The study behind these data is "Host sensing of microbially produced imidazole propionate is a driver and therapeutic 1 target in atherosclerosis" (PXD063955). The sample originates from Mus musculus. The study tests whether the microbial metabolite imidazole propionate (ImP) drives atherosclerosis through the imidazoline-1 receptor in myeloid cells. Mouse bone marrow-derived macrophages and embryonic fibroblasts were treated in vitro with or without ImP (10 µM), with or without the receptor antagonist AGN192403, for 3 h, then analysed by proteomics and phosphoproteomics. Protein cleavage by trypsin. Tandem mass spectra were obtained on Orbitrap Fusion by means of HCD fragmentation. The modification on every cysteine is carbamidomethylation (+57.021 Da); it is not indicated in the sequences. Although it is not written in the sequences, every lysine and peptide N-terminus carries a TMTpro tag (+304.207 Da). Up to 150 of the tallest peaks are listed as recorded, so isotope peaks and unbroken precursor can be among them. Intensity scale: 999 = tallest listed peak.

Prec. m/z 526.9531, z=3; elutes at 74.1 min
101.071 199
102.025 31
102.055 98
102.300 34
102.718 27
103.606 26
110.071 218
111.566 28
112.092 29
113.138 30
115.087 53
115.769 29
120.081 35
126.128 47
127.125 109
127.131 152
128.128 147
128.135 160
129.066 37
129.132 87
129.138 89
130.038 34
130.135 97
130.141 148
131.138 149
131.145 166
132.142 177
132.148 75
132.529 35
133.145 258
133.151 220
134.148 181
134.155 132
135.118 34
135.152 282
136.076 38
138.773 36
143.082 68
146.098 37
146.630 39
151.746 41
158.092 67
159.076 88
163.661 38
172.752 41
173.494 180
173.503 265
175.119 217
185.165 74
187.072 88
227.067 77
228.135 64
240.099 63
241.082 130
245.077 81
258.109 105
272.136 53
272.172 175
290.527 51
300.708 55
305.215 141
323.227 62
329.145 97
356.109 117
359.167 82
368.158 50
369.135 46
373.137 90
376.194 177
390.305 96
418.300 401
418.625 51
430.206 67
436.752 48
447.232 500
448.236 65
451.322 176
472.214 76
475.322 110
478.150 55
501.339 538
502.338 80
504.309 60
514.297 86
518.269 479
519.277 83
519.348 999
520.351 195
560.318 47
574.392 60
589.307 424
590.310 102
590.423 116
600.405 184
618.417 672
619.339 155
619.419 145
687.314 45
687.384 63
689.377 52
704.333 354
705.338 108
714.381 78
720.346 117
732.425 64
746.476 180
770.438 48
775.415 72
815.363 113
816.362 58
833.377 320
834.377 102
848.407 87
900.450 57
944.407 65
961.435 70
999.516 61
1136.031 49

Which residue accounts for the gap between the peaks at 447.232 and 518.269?
Delta = 71.037; match: alanine (A) (residue mass 71.037).

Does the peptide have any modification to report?
No, there is none to report.

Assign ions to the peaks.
{"101.07": "imm. Q", "102.06": "imm. E", "115.09": "internal AA-CO", "126.13": "reporter ion", "127.13": "reporter ion", "127.13": "reporter ion", "128.13": "reporter ion", "128.14": "reporter ion", "129.13": "reporter ion", "129.14": "reporter ion", "130.14": "reporter ion", "130.14": "reporter ion", "131.14": "reporter ion", "131.15": "reporter ion", "132.14": "reporter ion", "132.15": "reporter ion", "133.15": "reporter ion", "133.15": "reporter ion", "134.15": "reporter ion", "134.16": "reporter ion", "135.15": "reporter ion", "143.08": "internal AA", "158.09": "y1-NH3", "159.08": "internal AS", "175.12": "y1", "187.07": "internal DA", "227.07": "internal ED-H2O", "228.14": "internal VQ", "240.10": "internal QE-H2O", "245.08": "internal ED", "258.11": "internal QE", "272.14": "y2-NH3", "305.22": "whole tag", "329.15": "internal DAAA", "359.17": "y3-NH3", "373.14": "internal QED", "376.19": "y3", "390.31": "a1", "418.30": "b1", "430.21": "y4-NH3", "447.23": "y4", "448.24": "y4 isotope", "472.21": "y9-H2O++", "501.34": "b2-H2O", "502.34": "b2-H2O isotope", "518.27": "y5", "519.28": "y5 isotope", "519.35": "b2", "520.35": "b2 isotope", "589.31": "y6", "590.31": "y6 isotope", "590.42": "a3", "600.41": "b3-H2O", "618.42": "b3", "619.42": "b3 isotope", "687.31": "y7-NH3", "704.33": "y7", "705.34": "y7 isotope", "746.48": "b4", "815.36": "y8-H2O", "816.36": "y8-H2O isotope", "833.38": "y8", "834.38": "y8 isotope", "944.41": "y9-NH3", "961.44": "y9"}

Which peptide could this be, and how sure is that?
LTVQEDAAASNR
How sure: almost certain
Alternatives: nothing close